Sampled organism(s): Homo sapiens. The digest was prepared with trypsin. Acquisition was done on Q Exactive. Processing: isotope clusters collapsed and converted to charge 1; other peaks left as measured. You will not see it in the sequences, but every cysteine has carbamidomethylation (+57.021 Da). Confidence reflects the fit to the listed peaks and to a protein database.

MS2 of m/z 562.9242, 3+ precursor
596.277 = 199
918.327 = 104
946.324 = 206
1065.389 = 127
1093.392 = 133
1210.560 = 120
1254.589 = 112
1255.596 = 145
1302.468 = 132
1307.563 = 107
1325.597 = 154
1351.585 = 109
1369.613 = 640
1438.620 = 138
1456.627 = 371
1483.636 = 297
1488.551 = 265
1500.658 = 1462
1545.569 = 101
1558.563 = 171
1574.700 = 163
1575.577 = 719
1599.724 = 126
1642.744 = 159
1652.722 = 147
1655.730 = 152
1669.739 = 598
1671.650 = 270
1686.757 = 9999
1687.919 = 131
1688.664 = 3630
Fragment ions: 1369.613 -> y12; 1500.658 -> y13 +M; 1599.724 -> y14 +V; 1351.585 -> y12-H2O; 1483.636 -> y13-NH3; 1686.757 -> precursor
Likeliest peptide: SVMDATQIAGLNCLR with a calcium ion in place of two protons (+37.947 Da) (unlocalised) - 40%; or another sequence or form - 60%
Measured neutral mass: 1685.751 Da